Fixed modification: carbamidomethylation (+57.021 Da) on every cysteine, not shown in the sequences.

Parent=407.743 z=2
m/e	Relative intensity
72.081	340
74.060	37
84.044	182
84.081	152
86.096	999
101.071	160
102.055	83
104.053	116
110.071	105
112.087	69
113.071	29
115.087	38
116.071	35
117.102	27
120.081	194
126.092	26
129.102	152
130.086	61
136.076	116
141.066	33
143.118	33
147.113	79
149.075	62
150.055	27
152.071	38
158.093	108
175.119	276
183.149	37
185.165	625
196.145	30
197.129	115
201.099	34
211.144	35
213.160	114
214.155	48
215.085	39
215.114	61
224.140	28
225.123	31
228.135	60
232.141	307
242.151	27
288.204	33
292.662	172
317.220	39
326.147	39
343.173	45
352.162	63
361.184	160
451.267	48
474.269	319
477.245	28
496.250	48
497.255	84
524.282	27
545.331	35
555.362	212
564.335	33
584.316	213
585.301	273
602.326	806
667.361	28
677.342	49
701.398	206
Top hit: LVQLEGR
ID confidence: 99%
Chemical formula: C35H63N11O11 | Matched intensity: 70% | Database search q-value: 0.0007 | Protein: Symplekin C-terminal domain-containing protein (TGME49_247330, S8ERS2) | Neutral mass: 813.471 Da
Fragment assignments: imm V 72.081 | imm E-H2O 84.044 | imm L/I 86.096 | imm Q 101.071 | imm E 102.055 | imm R-NH3 112.087 | y(1)-NH3 158.093 | y(1) 175.119 | a(2) 185.165 | b(2) 213.160 | int QL-CO 214.155 | y(2)-NH3 215.114 | int VQ 228.135 | y(2) 232.141 | int QL 242.151 | y(5)-H2O²⁺ 292.662 | y(3)-H2O 343.173 | y(3) 361.184 | y(4) 474.269 | y(5)-H2O 584.316 | y(5)-NH3 585.301 | y(5) 602.326 | y(6) 701.398

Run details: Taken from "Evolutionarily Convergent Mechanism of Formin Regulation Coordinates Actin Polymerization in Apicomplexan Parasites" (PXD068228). Source species: Toxoplasma gondii ME49. Experimental condition: strain: ME49; extract: in-gel tryptic digest. The enzyme used for digestion was trypsin. Instrument = Orbitrap Eclipse.